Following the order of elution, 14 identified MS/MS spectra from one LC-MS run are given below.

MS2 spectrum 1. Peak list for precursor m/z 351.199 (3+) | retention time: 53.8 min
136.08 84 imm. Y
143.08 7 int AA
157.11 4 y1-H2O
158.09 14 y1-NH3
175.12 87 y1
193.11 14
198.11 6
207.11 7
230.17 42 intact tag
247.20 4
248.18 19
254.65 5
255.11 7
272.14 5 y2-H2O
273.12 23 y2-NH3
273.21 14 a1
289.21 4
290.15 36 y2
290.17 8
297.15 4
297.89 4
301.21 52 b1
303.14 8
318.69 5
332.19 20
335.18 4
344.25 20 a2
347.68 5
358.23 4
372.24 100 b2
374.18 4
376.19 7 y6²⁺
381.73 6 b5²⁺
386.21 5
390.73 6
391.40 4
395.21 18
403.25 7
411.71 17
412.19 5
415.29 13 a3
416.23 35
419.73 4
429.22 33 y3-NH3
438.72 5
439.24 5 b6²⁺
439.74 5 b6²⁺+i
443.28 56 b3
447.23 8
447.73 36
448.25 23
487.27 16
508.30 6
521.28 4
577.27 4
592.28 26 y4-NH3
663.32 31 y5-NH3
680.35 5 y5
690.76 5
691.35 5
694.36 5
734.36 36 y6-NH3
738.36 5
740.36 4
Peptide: [+229.1629]-AAAYRDR, probability 95%
Molecular formula: C42[13C]4H75N14[15N]O13
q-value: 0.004

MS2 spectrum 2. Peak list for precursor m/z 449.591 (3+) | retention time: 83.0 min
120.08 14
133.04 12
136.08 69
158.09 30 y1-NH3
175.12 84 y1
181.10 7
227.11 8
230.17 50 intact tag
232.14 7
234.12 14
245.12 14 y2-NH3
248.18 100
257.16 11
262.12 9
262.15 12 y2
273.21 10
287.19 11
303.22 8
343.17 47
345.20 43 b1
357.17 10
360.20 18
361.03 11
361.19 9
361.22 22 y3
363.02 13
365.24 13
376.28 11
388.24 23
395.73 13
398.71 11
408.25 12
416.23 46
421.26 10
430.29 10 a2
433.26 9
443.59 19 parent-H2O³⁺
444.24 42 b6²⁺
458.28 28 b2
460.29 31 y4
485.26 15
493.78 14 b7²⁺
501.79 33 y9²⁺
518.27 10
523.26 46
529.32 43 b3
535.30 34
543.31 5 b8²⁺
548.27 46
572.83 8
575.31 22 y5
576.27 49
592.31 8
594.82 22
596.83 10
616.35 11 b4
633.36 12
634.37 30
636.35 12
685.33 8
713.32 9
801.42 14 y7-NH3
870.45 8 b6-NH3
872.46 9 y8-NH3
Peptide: [+229.1629]-DLASRDVVSR, probability 99%
Molecular formula: C53[13C]4H100N17[15N]O19
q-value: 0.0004

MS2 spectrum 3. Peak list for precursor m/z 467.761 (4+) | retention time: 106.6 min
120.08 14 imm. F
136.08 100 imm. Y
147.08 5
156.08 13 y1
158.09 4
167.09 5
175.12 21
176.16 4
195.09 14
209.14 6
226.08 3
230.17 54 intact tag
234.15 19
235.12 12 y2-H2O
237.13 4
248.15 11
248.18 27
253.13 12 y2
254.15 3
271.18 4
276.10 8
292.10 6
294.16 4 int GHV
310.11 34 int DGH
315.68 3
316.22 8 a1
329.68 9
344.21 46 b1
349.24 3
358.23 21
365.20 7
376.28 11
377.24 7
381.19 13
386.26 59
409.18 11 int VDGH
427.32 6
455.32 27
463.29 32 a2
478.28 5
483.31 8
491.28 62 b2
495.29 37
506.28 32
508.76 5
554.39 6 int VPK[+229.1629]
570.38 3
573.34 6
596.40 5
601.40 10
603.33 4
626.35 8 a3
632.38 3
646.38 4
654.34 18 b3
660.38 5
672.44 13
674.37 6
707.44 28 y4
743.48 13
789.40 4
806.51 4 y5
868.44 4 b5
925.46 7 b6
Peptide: [+229.1629]-NFYVDGHVPK[+229.1629]PH, probability 99%
Molecular formula: C82[13C]8H132N20[15N]2O21
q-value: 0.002

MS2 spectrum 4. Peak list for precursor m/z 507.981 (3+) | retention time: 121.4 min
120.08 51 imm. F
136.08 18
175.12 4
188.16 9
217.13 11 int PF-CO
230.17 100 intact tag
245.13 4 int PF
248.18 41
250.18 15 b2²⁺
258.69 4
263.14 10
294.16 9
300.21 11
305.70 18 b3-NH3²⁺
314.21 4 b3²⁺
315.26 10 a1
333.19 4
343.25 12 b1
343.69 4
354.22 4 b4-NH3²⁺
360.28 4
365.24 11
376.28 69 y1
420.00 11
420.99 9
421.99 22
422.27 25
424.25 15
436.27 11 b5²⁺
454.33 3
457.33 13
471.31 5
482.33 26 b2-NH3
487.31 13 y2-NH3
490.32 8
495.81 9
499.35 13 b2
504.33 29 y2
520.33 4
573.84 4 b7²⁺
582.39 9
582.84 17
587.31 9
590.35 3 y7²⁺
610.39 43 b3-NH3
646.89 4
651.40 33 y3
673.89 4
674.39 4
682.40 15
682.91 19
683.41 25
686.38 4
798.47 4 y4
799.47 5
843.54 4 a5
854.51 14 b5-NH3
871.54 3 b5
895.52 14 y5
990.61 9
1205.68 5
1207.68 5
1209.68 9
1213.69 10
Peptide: [+229.1629]-LRQPFFQK[+229.1629], probability 99%
Molecular formula: C67[13C]8H118N16[15N]2O15
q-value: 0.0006

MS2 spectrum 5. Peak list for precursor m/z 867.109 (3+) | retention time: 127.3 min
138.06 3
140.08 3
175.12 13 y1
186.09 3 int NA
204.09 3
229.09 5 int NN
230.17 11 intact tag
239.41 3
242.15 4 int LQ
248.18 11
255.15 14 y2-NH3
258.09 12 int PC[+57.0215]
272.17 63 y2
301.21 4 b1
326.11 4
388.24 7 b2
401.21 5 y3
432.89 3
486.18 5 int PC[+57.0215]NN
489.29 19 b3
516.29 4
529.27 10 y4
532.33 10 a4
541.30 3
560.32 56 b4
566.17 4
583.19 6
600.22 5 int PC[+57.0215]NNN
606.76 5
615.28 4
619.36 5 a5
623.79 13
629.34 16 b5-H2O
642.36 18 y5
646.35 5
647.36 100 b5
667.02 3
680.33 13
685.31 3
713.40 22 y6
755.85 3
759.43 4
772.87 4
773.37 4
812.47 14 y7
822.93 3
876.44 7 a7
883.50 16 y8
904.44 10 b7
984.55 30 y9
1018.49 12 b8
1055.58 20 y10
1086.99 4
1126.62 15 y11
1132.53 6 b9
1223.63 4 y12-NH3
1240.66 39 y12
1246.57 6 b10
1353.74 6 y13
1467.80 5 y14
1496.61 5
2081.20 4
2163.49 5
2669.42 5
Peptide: [+229.1629]-ASTASPC[+57.0215]NNNINAATAVALQEPR, probability 99%
Molecular formula: C104[13C]4H180N33[15N]O38S
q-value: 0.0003

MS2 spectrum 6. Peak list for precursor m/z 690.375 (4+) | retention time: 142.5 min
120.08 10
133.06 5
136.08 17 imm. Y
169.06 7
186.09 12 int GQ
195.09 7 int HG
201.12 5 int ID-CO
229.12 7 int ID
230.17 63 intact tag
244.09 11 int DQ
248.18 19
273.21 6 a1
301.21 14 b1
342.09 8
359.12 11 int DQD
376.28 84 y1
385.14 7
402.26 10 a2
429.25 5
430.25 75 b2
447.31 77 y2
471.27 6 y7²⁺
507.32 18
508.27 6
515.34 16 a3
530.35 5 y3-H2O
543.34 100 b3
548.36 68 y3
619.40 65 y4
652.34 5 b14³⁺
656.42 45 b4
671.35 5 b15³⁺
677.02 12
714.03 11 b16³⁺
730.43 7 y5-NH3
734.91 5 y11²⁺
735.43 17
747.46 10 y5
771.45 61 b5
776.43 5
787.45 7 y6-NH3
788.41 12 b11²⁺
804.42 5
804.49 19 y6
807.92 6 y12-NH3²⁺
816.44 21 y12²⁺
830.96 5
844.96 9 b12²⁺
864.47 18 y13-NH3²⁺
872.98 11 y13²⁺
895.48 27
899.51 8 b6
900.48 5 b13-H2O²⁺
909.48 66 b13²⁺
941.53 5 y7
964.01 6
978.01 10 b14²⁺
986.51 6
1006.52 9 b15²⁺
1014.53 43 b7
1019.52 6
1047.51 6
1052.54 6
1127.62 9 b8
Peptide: [+229.1629]-AEIIDQDLYERLEHGQATAK[+229.1629], probability 99%
Molecular formula: C115[13C]8H198N30[15N]2O39
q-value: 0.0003

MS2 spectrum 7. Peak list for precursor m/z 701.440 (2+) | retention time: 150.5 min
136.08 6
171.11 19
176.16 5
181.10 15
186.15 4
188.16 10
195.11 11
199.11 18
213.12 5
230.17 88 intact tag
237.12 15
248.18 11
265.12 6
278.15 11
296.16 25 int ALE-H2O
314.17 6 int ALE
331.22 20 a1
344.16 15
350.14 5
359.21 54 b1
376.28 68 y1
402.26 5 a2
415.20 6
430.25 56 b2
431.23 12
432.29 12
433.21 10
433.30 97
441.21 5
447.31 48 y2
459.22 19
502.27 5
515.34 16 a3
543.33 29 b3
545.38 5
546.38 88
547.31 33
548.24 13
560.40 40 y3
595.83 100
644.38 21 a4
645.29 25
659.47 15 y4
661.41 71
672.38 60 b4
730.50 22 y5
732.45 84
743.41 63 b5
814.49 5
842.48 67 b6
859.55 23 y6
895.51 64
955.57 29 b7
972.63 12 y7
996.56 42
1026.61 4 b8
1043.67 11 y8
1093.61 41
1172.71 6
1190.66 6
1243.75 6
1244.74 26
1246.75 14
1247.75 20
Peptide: [+229.1629]-EALEAVLAK[+229.1629], probability 99%
Molecular formula: C58[13C]8H114N12[15N]2O18
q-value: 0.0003

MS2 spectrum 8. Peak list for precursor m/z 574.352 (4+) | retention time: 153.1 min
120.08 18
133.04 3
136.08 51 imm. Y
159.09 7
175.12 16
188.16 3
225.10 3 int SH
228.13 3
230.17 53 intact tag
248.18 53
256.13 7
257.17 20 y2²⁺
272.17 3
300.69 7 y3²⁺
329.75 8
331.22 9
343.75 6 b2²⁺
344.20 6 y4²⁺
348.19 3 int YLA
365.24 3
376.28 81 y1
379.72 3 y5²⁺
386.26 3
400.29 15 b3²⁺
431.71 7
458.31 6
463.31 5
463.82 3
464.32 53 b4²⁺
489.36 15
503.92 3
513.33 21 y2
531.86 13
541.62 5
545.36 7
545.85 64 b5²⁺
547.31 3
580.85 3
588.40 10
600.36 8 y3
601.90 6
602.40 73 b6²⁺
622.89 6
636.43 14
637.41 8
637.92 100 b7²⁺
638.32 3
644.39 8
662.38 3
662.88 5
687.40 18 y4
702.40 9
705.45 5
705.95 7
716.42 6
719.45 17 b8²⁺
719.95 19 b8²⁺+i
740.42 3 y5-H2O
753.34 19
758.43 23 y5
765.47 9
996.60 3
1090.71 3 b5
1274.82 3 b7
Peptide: [+229.1629]-K[+229.1629]VIQYLAYVASSHK[+229.1629], probability 99%
Molecular formula: C99[13C]12H179N22[15N]3O26
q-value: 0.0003

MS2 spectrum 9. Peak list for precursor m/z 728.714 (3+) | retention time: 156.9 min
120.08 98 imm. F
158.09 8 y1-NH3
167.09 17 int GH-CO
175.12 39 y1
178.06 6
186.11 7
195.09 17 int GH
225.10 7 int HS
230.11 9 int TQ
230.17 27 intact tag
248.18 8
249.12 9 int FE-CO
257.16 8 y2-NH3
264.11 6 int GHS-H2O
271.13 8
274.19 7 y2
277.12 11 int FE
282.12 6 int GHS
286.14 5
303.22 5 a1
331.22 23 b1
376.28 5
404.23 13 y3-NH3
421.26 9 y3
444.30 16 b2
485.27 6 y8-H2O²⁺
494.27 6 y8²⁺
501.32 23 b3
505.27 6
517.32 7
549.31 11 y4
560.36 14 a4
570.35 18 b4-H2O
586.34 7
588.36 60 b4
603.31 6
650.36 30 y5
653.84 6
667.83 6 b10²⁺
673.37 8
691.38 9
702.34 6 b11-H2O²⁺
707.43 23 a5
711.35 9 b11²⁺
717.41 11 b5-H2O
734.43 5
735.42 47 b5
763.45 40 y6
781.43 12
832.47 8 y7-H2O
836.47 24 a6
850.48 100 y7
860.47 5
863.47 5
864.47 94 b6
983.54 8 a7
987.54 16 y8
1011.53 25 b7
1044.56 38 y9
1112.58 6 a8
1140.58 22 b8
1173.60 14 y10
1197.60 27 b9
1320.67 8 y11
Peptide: [+229.1629]-TLGSFEFEGHSLTQFVR, probability 99%
Molecular formula: C97[13C]4H151N24[15N]O29
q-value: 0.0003

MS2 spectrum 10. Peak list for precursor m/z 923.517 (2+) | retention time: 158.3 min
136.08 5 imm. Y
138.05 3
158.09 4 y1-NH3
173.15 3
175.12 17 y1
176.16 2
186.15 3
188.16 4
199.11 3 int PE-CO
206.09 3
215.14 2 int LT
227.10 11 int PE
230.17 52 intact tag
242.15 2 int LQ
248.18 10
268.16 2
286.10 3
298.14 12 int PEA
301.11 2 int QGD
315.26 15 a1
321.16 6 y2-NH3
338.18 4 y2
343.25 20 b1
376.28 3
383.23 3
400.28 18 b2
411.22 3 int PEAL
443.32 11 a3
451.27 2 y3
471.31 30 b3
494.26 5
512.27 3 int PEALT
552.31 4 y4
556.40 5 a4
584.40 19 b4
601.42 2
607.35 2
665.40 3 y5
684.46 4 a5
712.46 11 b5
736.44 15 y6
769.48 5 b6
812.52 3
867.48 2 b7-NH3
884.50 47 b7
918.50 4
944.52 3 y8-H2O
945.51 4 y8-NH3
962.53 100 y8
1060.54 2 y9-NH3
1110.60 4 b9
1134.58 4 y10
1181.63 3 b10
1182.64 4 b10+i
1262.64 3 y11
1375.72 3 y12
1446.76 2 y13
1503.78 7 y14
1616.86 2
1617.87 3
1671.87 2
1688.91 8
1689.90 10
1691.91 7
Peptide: [+229.1629]-LGALQGDPEALTLYR, probability 99%
Molecular formula: C80[13C]4H137N20[15N]O25
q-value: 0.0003

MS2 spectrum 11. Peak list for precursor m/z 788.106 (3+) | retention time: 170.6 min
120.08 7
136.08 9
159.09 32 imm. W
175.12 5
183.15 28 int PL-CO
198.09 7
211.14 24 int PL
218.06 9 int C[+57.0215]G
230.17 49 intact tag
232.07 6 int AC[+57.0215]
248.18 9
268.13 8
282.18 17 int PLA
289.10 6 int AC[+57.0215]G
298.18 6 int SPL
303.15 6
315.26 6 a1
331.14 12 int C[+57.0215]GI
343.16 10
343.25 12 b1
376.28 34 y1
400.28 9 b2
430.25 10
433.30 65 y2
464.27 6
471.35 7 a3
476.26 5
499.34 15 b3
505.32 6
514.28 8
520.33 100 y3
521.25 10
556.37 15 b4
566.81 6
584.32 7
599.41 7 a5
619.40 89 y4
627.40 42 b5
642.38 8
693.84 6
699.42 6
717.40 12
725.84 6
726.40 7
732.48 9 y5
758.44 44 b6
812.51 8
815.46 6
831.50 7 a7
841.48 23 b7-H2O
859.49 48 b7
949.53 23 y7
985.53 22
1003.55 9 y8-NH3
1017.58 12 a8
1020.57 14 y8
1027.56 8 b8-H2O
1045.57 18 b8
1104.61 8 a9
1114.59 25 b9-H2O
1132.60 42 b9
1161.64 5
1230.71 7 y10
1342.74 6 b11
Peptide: [+229.1629]-IGVGAMTWSPLAC[+57.0215]GIVSGK[+229.1629], probability 99%
Molecular formula: C100[13C]8H178N24[15N]2O28S2
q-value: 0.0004

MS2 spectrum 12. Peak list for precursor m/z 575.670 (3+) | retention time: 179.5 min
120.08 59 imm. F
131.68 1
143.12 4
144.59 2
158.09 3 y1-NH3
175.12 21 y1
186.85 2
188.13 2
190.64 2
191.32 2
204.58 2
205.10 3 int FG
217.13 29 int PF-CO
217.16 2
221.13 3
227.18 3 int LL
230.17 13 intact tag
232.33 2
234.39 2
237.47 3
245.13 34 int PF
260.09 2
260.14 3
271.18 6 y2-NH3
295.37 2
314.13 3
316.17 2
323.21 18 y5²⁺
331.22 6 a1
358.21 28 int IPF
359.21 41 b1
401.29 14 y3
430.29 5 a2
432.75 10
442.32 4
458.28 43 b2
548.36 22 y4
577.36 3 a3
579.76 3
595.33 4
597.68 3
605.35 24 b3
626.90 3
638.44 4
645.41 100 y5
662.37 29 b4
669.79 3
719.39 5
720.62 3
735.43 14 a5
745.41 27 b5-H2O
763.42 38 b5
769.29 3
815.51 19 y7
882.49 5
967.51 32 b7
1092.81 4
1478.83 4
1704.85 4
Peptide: [+229.1629]-EVFGTFGIPFLLR, probability 99%
Molecular formula: C82[13C]4H130N17[15N]O19
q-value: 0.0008

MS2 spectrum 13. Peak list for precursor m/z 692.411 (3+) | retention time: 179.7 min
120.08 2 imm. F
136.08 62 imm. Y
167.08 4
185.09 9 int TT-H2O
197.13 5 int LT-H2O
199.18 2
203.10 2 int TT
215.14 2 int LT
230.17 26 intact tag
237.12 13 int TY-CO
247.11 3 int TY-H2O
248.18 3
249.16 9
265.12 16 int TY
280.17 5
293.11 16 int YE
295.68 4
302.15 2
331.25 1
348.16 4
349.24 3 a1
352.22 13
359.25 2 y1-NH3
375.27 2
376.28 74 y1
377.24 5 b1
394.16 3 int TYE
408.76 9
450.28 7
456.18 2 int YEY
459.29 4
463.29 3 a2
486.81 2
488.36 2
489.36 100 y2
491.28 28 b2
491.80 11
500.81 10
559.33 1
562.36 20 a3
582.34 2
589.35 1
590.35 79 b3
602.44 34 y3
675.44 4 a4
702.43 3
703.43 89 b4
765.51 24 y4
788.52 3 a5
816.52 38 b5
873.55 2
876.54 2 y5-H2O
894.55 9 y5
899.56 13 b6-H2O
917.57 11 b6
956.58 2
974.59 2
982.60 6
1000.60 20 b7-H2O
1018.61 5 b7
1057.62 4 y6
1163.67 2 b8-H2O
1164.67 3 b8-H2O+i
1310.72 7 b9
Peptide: [+229.1629]-FNVLLTTYEYIIK[+229.1629], probability 99%
Molecular formula: C95[13C]8H161N17[15N]2O25
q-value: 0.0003

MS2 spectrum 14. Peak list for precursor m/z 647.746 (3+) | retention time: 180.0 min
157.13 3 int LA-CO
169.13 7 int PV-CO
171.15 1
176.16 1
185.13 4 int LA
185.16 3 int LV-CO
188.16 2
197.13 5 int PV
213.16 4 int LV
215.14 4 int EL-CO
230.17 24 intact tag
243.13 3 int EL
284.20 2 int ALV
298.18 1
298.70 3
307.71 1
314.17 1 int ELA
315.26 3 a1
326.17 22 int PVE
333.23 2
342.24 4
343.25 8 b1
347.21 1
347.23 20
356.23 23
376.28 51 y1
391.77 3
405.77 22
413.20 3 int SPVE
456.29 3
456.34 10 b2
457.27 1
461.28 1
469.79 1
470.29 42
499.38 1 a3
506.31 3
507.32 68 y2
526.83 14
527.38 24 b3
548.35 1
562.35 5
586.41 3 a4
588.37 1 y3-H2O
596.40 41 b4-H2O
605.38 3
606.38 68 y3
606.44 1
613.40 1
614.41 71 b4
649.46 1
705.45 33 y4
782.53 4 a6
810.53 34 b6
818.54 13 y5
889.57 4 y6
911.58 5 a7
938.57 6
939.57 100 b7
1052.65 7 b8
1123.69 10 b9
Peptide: [+229.1629]-ILASPVELALVVMK[+229.1629], probability 99%
Molecular formula: C85[13C]8H163N17[15N]2O22S
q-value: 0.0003

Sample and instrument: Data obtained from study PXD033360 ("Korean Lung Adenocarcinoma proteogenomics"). The sample is from Homo sapiens. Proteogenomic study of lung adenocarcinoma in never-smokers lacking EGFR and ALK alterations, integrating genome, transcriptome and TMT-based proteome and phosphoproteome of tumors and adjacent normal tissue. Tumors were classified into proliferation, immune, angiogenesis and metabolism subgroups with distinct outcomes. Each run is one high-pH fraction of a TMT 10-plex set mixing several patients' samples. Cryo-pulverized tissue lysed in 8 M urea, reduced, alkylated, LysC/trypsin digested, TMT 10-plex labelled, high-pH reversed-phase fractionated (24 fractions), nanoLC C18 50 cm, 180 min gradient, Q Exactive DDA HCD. Recorded for this sample: material: lung tissue; clinical group: never-smoker lung adenocarcinoma without EGFR or ALK alteration; extract: tryptic peptides, high-pH reversed-phase fraction, global proteome; fraction: 5. Enzyme used for proteolysis: trypsin. Note that the data were acquired on Q Exactive with HCD fragmentation.